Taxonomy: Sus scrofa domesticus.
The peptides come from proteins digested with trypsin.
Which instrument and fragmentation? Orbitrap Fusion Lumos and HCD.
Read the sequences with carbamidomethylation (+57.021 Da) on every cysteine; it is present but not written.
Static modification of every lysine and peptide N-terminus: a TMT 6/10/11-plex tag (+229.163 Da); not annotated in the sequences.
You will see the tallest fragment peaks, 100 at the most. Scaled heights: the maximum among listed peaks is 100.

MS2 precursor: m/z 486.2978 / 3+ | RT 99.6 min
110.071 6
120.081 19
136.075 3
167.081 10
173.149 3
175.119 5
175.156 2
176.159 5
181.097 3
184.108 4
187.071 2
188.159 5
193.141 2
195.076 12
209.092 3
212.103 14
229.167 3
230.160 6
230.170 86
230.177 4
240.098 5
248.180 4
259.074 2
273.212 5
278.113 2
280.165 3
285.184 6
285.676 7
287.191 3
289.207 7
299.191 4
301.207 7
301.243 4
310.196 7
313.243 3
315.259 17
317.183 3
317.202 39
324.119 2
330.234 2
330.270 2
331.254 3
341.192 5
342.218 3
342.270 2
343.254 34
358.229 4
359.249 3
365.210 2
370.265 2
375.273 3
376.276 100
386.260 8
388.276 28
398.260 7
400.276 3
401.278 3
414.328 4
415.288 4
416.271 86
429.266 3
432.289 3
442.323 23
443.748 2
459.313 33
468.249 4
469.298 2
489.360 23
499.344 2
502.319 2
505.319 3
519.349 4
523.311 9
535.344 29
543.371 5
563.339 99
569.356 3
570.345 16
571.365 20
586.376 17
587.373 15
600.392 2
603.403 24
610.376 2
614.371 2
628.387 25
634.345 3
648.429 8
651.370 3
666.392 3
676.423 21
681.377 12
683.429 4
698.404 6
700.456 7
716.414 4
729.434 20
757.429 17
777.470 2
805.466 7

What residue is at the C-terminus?
The residue is lysine (K).

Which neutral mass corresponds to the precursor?
1455.872 Da, the result of (m/z minus 1.00728) times 3.

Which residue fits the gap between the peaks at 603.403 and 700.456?
Gap 97.053: proline (P), residue mass 97.053.

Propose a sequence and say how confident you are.
IVEGEPNLK
Certainty: 0.99

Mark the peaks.
tag ion 230.170
a1 315.259
y4-NH3²⁺ 342.218
b1 343.254
y1-NH3 359.249
y1 376.276
a2 414.328
b2 442.323
y2 489.360
a3 543.371
b3 571.365
y3-NH3 586.376
a4 600.392
y3 603.403
b4-H2O 610.376
b4 628.387
y4-NH3 683.429
y4 700.456
a5 729.434
b5 757.429

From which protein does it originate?
Polymeric immunoglobulin receptor (Q9N2H7), residues 452 to 460; number of other genes with the same peptide: 2.

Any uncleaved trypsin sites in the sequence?
No missed sites.

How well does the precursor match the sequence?
By calculation the m/z is 486.2974, which means an error of +0.9 ppm.

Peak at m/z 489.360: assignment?
For m/z 489.360, the assignment is y2: the last 2 residues (LK), charge 1+.